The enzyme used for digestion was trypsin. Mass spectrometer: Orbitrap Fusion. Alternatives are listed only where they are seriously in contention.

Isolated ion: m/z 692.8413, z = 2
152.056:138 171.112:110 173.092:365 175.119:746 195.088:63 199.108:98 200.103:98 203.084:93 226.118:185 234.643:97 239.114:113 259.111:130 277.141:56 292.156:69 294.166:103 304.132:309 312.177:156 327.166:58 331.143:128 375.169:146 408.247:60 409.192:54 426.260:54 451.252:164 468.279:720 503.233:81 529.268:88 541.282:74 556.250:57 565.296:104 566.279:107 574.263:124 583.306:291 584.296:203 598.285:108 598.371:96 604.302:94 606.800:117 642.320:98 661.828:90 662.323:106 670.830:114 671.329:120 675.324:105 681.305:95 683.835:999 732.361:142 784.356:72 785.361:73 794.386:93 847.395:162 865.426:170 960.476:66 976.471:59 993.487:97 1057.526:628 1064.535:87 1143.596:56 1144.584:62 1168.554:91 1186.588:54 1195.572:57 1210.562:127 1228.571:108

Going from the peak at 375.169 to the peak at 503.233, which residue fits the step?
Peak-to-peak difference 128.064; matches glutamine (Q), residue mass 128.059.

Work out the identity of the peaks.
175.119  y1
468.279  y3
583.306  y4
541.282  y9++
606.800  y10++
642.320  y11++
173.092  b2
304.132  b3
375.169  b4
503.233  b5
574.263  b6
1210.562  b11
451.252  y3-NH3
565.296  y4-H2O
566.279  y4-NH3
681.305  y5-NH3
794.386  y6-NH3
865.426  y7-NH3
993.487  y8-NH3
1195.572  y10-NH3
598.285  y10-NH3++
556.250  b6-H2O
683.835  p-H2O++
200.103  internal-AQ
203.084  internal-AM
294.166  internal-HR
331.143  internal-MAQ
409.192  internal-DHR

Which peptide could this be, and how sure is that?
TAMAQALDDHRR
Conf.: very strong, 98%

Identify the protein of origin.
Rhamnosyl transferase (SPO3503, Q5LMR0, Ruegeria pomeroyi), residues 100 to 111.

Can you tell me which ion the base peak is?
m/z 683.835 represents p-H2O++, namely the whole peptide after loss of water.